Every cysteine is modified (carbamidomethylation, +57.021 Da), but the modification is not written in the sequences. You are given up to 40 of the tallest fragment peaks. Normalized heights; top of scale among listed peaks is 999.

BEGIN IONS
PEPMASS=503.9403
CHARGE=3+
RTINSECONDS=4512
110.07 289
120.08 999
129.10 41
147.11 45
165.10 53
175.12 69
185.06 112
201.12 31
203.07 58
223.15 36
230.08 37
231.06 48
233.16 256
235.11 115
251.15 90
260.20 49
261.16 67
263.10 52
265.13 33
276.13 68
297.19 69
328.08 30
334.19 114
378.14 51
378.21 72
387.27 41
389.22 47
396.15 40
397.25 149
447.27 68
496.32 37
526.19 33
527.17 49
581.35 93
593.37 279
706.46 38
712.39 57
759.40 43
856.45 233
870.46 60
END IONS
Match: IFQADNDLPVHLK
Match confidence: 0.95
Formula: C69H108N18O20
Calculated mass: 1508.7987 Da
Precursor mass error: +0.2 ppm
Intensity explained: 67%
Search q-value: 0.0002
Observed mass: 1508.799 Da
Stretches of unproven order: I1-F2, A4-D7
Fragment assignments: {"110.07": "immonium H", "120.08": "immonium F", "129.10": "y1-H2O", "147.11": "y1", "223.15": "internal-HL-CO", "230.08": "internal-DN", "233.16": "a2", "251.15": "internal-HL", "260.20": "y2", "261.16": "b2", "276.13": "internal-FQ", "297.19": "y5^2", "334.19": "internal-PVH", "389.22": "b3", "397.25": "y3", "447.27": "internal-LPVH", "496.32": "y4", "593.37": "y5", "706.46": "y6"}

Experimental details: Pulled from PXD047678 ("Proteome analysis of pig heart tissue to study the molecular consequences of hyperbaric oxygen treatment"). The biological source of the sample is Sus scrofa domesticus. Experimental condition: material: heart tissue (left ventricle); treatment: control (normobaric ventilation); extract: Triton X-100 insoluble pellet (myofilaments). The digesting enzyme was trypsin. Instrument = Q Exactive; fragmentation = HCD.